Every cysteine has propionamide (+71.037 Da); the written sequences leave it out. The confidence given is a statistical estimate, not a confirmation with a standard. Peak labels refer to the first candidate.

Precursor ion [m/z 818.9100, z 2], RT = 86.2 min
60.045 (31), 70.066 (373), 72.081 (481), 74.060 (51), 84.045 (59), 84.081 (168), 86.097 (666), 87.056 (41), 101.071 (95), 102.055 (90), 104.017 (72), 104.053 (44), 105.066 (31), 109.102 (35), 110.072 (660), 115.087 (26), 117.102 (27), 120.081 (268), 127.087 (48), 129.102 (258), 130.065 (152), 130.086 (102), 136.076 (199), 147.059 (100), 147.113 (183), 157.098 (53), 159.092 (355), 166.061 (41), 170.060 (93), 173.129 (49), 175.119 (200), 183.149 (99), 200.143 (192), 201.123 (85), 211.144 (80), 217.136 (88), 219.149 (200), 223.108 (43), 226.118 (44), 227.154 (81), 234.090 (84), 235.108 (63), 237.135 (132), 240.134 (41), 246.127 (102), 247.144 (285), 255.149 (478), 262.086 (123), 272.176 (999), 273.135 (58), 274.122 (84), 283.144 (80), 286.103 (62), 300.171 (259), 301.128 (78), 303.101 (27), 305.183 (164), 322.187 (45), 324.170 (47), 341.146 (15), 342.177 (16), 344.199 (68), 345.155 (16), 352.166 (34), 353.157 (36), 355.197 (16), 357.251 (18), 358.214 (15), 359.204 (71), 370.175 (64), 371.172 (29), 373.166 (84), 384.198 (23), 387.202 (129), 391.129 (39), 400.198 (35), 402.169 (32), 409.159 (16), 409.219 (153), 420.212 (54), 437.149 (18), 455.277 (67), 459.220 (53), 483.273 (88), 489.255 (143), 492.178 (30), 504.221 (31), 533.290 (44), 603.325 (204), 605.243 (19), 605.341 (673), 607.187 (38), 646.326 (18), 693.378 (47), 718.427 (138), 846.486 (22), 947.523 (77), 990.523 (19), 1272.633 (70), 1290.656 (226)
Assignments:
175.119: y1 +R
322.187: y2 +F
409.219: y3 +S
605.341: y5 +PV
718.427: y6 +L
846.486: y7 +Q
947.523: y8 +T
300.171: b2 +WL
387.202: b3 +S
272.176: a2
359.204: a3
173.129: LS-CO internal
183.149: LP-CO internal
201.123: LS internal
211.144: LP internal
234.090: SC-CO internal
235.108: SF internal
262.086: SC internal
391.129: SCE internal
492.178: SCET internal
60.045: immonium S
70.066: immonium P
72.081: immonium V
74.060: immonium T
84.045: immonium E-H2O
86.097: immonium L/I
101.071: immonium Q
102.055: immonium E
120.081: immonium F
159.092: immonium W
Call: WLSCETQLPVSFR
Estimated confidence: 0.99
Mass error: -1.5 ppm
Intensity explained: 48%
From protein: U5 small nuclear ribonucleoprotein 200 kDa helicase (SNRNP200, O75643)
Taxon: Homo sapiens
Residues whose order the peaks leave open: W1-L2, C4-E5, P9-V10
Likely also present: VFVHYTGWLLDGTK [z=2] - y1 147.113, b2 247.144, y3 305.183, y4 420.212, b4 483.273, y5 533.290, y9 990.523, y11 1290.656

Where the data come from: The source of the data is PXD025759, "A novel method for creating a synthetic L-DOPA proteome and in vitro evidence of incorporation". Taxon: Homo sapiens. Sample conditions: strain: SH-SY5Y; material: cell lysate tryptic digest (pooled, untreated cells); treatment: none (unconverted control digest); dose: none. The peptides come from proteins digested with trypsin. Mass spectrometer: Q Exactive.